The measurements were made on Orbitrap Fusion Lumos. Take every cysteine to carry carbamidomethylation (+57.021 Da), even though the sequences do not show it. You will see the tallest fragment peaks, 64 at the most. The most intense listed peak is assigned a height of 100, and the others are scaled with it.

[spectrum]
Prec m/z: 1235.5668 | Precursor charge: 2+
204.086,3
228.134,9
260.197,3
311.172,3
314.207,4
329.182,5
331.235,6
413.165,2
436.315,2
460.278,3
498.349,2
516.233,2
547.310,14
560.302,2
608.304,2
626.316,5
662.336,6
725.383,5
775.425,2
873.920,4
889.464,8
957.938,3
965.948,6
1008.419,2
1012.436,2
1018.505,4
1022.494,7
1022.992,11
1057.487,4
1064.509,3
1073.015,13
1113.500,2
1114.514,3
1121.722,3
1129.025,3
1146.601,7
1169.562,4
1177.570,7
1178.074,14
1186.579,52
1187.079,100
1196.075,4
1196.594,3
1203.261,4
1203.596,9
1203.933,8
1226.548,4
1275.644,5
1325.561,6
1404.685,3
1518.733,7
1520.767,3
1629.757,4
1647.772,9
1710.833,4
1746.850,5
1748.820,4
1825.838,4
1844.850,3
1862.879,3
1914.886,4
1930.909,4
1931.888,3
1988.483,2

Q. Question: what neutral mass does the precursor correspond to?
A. 2469.119 Da, i.e. (m/z − 1.00728) × 2.

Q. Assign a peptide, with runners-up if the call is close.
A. VQTLS[+79.9663]DVENEEKENIDSEALK 0.99

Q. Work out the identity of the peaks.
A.
- 228.134: b2
- 260.197: y2
- 311.172: b3-H2O
- 314.207: y3-NH3
- 329.182: b3
- 331.235: y3
- 460.278: y4
- 516.233: int EEKE
- 547.310: y5
- 626.316: b6-H3PO4
- 662.336: y6
- 725.383: b7-H3PO4
- 775.425: y7
- 873.920: y15(2+)
- 889.464: y8
- 965.948: y17-H3PO4(2+)
- 1018.505: y9
- 1022.494: y18-H3PO4(2+)
- 1022.992: y18-H3PO4(2+) 13C
- 1073.015: y19-H3PO4(2+)
- 1146.601: y10
- 1186.579: prec-H3PO4(2+)
- 1187.079: prec-H3PO4(2+) 13C
- 1275.644: y11
- 1404.685: y12
- 1518.733: y13
- 1629.757: y14-H2O
- 1647.772: y14
- 1710.833: b15-H3PO4
- 1746.850: y15
- 1825.838: b16-H3PO4
- 1844.850: y16-NH3

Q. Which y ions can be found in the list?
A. y2, y3, y4, y5, y6, y7, y8, y9, y10, y11, y12, y13, y14 and y15.

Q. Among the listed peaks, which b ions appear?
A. b2 and b3.